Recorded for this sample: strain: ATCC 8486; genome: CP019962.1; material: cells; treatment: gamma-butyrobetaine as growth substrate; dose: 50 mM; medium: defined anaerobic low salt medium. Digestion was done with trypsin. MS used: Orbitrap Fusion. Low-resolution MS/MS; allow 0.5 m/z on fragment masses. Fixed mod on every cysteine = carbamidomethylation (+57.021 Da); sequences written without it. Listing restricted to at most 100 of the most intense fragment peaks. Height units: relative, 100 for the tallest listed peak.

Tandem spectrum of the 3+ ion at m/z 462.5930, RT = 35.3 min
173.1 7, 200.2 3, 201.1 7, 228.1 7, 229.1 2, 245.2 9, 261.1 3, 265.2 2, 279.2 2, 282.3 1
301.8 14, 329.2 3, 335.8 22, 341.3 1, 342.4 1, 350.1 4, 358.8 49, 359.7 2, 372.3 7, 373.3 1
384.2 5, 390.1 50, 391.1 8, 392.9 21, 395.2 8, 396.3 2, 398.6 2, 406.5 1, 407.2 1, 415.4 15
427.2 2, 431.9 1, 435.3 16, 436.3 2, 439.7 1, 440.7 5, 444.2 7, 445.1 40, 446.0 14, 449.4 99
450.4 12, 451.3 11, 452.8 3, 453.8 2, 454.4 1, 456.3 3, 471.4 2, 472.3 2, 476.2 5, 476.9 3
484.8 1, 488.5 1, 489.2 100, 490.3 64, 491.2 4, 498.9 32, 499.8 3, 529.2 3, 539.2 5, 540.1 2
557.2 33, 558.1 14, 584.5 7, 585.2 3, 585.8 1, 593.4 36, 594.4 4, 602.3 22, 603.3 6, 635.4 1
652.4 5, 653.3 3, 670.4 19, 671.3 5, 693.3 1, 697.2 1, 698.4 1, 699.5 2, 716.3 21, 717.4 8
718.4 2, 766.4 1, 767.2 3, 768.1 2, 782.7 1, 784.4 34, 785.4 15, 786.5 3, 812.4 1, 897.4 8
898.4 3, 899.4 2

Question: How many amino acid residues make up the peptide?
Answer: Number of residues: 12.

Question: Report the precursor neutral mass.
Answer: The value is 1384.757 Da, the product of (m/z − 1.00728) and 3.

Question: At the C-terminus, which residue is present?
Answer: Lysine (K)

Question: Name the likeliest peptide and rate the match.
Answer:
* TVQDILNIVENK (almost certain)

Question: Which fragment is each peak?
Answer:
173.1  a2
201.1  b2
245.2  y4 2+
261.1  y2
301.8  y5 2+
329.2  b3
335.8  b6 2+
358.8  y6 2+
390.1  y3
391.1  y3 isotope
392.9  b7 2+
415.4  y7 2+
444.2  b4
449.4  b8 2+
489.2  y4
498.9  b9 2+
539.2  b5-H2O
540.1  b5-H2O isotope
557.2  b5
558.1  b5 isotope
593.4  y10 2+
602.3  y5
603.3  y5 isotope
652.4  b6-H2O
670.4  b6
671.3  b6 isotope
716.3  y6
717.4  y6 isotope
784.4  b7
785.4  b7 isotope
897.4  b8
898.4  b8 isotope